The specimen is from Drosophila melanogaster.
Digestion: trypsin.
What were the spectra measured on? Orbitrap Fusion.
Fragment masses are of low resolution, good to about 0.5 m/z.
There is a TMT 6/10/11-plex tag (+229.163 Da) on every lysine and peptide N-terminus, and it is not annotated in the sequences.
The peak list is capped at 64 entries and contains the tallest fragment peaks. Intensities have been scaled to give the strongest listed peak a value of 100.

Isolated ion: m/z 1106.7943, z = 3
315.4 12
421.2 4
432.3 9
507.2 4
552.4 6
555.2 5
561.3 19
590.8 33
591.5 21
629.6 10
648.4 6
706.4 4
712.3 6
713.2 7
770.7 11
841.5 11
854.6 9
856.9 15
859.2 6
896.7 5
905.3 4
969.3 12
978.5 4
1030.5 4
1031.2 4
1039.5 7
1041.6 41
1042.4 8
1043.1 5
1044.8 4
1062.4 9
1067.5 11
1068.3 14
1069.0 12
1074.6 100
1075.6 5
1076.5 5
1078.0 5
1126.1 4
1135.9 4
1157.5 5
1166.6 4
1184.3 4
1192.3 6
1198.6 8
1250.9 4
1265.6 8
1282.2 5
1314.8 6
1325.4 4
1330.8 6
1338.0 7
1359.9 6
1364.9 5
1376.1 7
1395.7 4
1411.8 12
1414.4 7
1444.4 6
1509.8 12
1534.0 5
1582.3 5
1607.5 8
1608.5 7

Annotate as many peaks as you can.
{"315.4": "y3++", "432.3": "b2", "561.3": "b3", "590.8": "y9++", "629.6": "y3", "648.4": "y10++", "770.7": "y12++", "841.5": "y5", "854.6": "b6-H3PO4", "978.5": "y16++", "1039.5": "a7", "1043.1": "y17++", "1067.5": "b7", "1074.6": "p-H3PO4+++", "1184.3": "y19++", "1282.2": "y21-H3PO4++", "1444.4": "y23++", "1607.5": "b11", "1608.5": "b11 13C"}

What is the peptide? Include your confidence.
SDEPLT[Phospho]DS[Phospho]EEDGDDEDAPGNPDKPR - confident, 98%

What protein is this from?
Importin-9 (Ipo9, Q9VGP4), residues 923 to 947 (shared; other genes: 1).

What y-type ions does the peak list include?
y3, y5, y9, y10, y12, y16, y17, y19 and y23.